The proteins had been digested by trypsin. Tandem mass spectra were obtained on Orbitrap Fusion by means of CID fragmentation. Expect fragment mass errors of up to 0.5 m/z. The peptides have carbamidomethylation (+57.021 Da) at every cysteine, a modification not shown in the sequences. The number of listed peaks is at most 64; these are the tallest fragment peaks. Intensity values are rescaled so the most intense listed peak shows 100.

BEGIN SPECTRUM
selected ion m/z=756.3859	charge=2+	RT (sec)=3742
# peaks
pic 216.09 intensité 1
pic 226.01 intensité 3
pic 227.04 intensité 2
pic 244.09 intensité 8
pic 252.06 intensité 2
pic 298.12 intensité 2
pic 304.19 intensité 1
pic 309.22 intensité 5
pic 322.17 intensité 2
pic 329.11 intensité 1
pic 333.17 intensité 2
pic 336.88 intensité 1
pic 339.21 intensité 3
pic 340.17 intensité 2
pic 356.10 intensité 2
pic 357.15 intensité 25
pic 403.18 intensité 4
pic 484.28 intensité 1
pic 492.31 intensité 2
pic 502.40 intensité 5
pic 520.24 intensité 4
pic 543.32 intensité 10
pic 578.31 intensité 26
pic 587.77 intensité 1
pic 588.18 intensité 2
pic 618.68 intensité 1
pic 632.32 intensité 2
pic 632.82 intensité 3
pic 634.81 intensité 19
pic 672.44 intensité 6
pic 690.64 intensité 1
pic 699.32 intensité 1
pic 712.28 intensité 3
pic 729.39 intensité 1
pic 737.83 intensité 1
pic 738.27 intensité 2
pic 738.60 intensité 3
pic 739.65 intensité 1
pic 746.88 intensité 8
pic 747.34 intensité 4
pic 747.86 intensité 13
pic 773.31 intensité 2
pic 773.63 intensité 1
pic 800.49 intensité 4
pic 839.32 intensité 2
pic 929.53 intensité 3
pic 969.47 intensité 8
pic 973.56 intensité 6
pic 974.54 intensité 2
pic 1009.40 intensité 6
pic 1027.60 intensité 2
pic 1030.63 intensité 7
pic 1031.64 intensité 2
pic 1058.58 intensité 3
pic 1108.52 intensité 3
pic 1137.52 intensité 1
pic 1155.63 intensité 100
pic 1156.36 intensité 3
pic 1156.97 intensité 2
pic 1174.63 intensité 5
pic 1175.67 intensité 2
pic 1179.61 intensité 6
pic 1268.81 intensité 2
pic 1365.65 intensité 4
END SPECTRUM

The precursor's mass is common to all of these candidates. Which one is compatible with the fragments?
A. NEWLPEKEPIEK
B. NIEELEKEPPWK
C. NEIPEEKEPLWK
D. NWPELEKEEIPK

Pick C, NEIPEEKEPLWK.

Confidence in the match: secure, 99%
Fragment assignments:
| m/z | ion |
|---|---|
| 333.17 | y2 |
| 543.32 | y4 |
| 672.44 | y5 |
| 800.49 | y6 |
| 929.53 | y7 |
| 1058.58 | y8 |
| 1155.63 | y9 |
| 578.31 | y9^2 |
| 634.81 | y10^2 |
| 244.09 | b2 |
| 357.15 | b3 |
| 712.28 | b6 |
| 969.47 | b8 |
| 1179.61 | b10 |
| 1365.65 | b11 |
| 226.01 | b2-18 |
| 339.21 | b3-18 |
| 747.34 | parent-18^2 |